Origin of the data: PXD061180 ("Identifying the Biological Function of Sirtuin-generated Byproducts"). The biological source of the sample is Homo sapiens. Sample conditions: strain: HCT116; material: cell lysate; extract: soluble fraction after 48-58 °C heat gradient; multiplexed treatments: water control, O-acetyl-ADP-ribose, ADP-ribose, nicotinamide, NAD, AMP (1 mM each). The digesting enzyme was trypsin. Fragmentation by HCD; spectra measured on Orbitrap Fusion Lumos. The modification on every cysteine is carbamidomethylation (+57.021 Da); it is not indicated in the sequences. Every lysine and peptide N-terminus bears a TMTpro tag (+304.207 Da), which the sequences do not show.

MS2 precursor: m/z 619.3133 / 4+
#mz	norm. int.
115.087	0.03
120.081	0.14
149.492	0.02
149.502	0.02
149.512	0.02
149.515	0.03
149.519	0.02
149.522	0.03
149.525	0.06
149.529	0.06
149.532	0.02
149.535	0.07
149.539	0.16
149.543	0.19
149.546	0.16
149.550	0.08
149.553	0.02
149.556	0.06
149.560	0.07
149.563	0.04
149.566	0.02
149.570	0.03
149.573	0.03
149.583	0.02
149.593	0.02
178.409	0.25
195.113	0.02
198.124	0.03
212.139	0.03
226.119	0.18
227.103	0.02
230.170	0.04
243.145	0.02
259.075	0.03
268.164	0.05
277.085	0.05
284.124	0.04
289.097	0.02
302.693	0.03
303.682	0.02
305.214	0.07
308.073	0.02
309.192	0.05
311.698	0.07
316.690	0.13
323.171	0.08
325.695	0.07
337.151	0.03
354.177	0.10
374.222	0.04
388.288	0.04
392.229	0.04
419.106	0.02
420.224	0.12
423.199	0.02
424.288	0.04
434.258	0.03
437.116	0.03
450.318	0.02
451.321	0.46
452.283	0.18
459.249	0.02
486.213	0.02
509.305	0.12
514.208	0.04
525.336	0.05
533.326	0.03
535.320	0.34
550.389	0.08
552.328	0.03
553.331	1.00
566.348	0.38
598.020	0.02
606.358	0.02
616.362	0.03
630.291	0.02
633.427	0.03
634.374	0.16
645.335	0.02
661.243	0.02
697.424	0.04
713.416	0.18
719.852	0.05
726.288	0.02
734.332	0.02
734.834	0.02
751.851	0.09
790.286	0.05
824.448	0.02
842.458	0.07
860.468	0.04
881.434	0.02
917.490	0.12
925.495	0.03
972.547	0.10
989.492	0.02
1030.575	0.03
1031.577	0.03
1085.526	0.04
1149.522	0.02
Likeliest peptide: FTPPPQPQQCM[Oxidation]EFDK 99%
Elemental formula: C98[13C]14H170N22[15N]4O32S2
Mass error: -1.1 ppm
Matched intensity: 56%
Cleavages seen: 9 of 14
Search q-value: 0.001
Protein: Inactive tyrosine-protein kinase 7 (PTK7, Q13308)
Residues: 504-518
Organism: Homo sapiens
Observed mass: 2473.224 Da
Residues the ladder does not order: P3-Q6, P7-Q9
Peak labels:
120.081  Imm-F
195.113  int. PP
198.124  int. PQ-CO
226.119  int. PQ
259.075  int. M[Oxidation]E-H2O
277.085  int. M[Oxidation]E
289.097  int. QC
305.214  tag ion
308.073  int. CM[Oxidation]
323.171  int. PPQ
354.177  int. QPQ
419.106  int. CM[Oxidation]E-H2O
420.224  int. PPPQ
424.288  a1
437.116  int. CM[Oxidation]E
451.321  y1
452.283  b1
514.208  int. PQQC
525.336  a2
535.320  b2-H2O
553.331  b2
566.348  y2
630.291  y7-H2O++
645.335  int. PPPQPQ
661.243  int. PQQCM[Oxidation]
713.416  y3
719.852  y9-CH4SO++
751.851  y9++
790.286  int. PQQCM[Oxidation]E
824.448  y4-H2O
842.458  y4
925.495  y5-CH4SO
972.547  b6
989.492  y5
1085.526  y6-CH4SO
1149.522  y6